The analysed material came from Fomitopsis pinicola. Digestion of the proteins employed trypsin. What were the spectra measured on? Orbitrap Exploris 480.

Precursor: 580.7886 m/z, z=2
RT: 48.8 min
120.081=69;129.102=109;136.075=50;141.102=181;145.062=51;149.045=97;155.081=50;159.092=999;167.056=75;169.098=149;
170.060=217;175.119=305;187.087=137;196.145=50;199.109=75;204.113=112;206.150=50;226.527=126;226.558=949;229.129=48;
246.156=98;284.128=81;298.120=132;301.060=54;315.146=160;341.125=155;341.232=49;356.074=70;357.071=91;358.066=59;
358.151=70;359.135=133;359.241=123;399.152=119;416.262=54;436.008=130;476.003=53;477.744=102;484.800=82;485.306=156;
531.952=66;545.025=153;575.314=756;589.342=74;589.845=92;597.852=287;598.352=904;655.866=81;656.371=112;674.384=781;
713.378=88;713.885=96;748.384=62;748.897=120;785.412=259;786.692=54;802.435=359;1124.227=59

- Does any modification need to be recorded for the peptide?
  No, there is none to report.

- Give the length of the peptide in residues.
  Number of residues: 10.

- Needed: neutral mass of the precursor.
  By the relation M = (m/z − 1.00728) × 2, M is 1159.563 Da.

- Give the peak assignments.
  145.062 [a2], 159.092 [immonium W], 175.119 [y1], 229.129 [y2-NH3], 246.156 [y2], 315.146 [int(WQ)], 341.125 [b3-H2O], 341.232 [y3-H2O], 359.135 [b3], 359.241 [y3], 575.314 [y5], 656.371 [y6-H2O], 674.384 [y6], 785.412 [y7-NH3], 802.435 [y7]

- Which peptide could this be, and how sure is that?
  GDWQVSEIAR (prob. 0.99)

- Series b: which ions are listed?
  b3.

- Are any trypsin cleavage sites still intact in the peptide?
  It has none.

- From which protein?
  Formate dehydrogenase (DAEQUDRAFT_724337, A0A165S052, Daedalea quercina), residues 176 to 185; it is shared, with other genes numbering 1.

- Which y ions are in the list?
  y1, y2, y3, y5, y6 and y7.